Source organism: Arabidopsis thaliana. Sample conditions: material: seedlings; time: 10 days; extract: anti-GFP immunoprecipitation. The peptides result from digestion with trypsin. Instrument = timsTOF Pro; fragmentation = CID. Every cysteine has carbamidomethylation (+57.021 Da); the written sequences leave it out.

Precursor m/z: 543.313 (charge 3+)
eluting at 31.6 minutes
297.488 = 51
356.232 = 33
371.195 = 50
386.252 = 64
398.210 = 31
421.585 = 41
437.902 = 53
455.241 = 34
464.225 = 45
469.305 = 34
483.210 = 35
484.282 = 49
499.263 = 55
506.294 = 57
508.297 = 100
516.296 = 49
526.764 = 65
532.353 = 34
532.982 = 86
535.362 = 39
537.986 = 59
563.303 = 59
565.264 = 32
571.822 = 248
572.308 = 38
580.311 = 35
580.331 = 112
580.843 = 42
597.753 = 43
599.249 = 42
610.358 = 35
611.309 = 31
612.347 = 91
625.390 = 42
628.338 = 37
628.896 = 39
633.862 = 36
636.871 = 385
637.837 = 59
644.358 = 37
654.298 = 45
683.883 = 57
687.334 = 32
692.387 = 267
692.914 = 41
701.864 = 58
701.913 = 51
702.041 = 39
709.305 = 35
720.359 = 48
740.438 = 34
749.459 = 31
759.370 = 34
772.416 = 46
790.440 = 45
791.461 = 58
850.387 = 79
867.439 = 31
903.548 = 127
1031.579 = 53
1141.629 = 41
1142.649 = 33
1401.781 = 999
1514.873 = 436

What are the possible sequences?
LIELQQLEEEKKK
Confidence: very strong, 99%

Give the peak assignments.
532.353 is y(4) | 790.440 is y(6) | 1031.579 is y(8) | 516.296 is y(8)^2 | 580.311 is y(9)^2 | 636.871 is y(10)^2 | 1401.781 is y(11) | 1514.873 is y(12) | 469.305 is b(4) | 644.358 is y(5)-NH3 | 772.416 is y(6)-H2O | 1141.629 is y(9)-H2O | 571.822 is y(9)-NH3^2 | 628.338 is y(10)-NH3^2 | 692.387 is y(11)-H2O^2 | 580.331 is b(5)-NH3 | 371.195 is int. ELQ | 484.282 is int. IELQ

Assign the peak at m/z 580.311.
The ion at m/z 580.311 is y(9)^2, corresponding to the last 9 residues (QQLEEEKKK), charge 2+.

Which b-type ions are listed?
b4.

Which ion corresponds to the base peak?
You are looking at y(11) at m/z 1401.781, which corresponds to the last 11 residues (ELQQLEEEKKK), charge 1+.

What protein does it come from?
(thale cress) hypothetical protein (At3g51010, A0A654FGM2), residues 172 to 184 (shared; other genes: 2).